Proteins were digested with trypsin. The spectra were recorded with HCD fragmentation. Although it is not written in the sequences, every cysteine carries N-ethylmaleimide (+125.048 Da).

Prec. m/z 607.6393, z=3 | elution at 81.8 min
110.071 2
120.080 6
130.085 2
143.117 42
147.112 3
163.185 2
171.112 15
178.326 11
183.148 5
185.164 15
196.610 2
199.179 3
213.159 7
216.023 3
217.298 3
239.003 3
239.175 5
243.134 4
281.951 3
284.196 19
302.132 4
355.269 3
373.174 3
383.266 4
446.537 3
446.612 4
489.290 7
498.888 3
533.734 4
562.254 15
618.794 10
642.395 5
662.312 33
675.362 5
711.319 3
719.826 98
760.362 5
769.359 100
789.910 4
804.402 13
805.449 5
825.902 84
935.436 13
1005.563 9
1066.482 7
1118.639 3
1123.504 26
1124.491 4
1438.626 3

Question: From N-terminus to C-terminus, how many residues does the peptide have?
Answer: 16 amino acid residues.

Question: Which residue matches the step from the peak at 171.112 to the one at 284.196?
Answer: Between the peaks lies a gap of 113.084, matching leucine or isoleucine (L/I), for which the residue mass is 113.084.

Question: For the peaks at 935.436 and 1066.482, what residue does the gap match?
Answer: A difference of 131.046 is observed; it matches methionine (M), residue mass 131.040.

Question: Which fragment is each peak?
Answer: 130.085 (y1-NH3); 143.117 (a2); 147.112 (y1); 171.112 (b2); 185.164 (int LV-CO); 213.159 (int LV); 284.196 (b3); 302.132 (int VDS); 355.269 (a4); 373.174 (int DSLG); 383.266 (b4); 489.290 (y3); 533.734 (y8++); 562.254 (y9++); 618.794 (y10++); 662.312 (y11++); 675.362 (y5); 711.319 (y12-NH3++); 719.826 (y12++); 760.362 (y13-H2O++); 769.359 (y13++); 804.402 (y6); 825.902 (y14++); 935.436 (y7); 1066.482 (y8); 1123.504 (y9); 1438.626 (y12)

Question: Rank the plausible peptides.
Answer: GLLVDSLGMMEADRWK
Match confidence: very strong